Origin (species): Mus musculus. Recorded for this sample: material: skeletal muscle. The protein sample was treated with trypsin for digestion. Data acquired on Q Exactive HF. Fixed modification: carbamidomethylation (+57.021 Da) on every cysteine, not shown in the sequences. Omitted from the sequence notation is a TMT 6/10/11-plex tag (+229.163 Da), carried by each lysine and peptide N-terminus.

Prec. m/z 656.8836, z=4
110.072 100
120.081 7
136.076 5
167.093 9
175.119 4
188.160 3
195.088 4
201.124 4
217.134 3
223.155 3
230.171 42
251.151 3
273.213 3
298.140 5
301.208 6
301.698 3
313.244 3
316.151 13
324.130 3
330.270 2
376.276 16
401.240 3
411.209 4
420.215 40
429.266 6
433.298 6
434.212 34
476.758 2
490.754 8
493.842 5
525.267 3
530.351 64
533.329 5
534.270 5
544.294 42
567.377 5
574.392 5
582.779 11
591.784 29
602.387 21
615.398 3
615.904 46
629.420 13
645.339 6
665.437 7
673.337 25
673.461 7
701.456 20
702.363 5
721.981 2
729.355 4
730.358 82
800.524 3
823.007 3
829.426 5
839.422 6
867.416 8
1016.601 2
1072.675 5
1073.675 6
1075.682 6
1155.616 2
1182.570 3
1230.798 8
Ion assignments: y1 at 376.28; y2 at 433.30; y3 at 530.35; y4 at 629.42; y5 2+ at 493.84; y6 2+ at 567.38; y7 at 1230.80; y7 2+ at 615.90; y8 2+ at 665.44; y9 2+ at 721.98; y11 2+ at 823.01; b1 at 301.21; b2 at 429.27; b3 at 544.29; b4 at 673.34; b5 at 730.36; b6 at 867.42; b6 2+ at 434.21; b7 2+ at 490.75; b8 2+ at 534.27; b9 at 1182.57; b9 2+ at 591.78; b8-H2O 2+ at 525.27; b9-H2O 2+ at 582.78; a1 at 273.21; a4 at 645.34; a5 at 702.36; a6 at 839.42; GH-CO internal at 167.09; GH internal at 195.09; LS internal at 201.12; HL-CO internal at 223.16; HL internal at 251.15; LSD-H2O internal at 298.14; LSD internal at 316.15; EGH internal at 324.13; PFK internal at 602.39; VPFK internal at 701.46; imm H at 110.07; imm F at 120.08; intact tag at 230.17
Likeliest peptide: AQDEGHLSDIVPFKVPGK
How sure: 0.99
Other contenders: -
PTMs: only the fixed ones
Elemental formula: C111[13C]12H197N26[15N]3O33
Theoretical neutral mass: 2623.4942 Da
Precursor error: +4.2 ppm
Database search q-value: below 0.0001
Protein: Trifunctional enzyme subunit beta, mitochondrial (Hadhb, Q99JY0)
Organism: Mus musculus
Residues the ladder does not order: none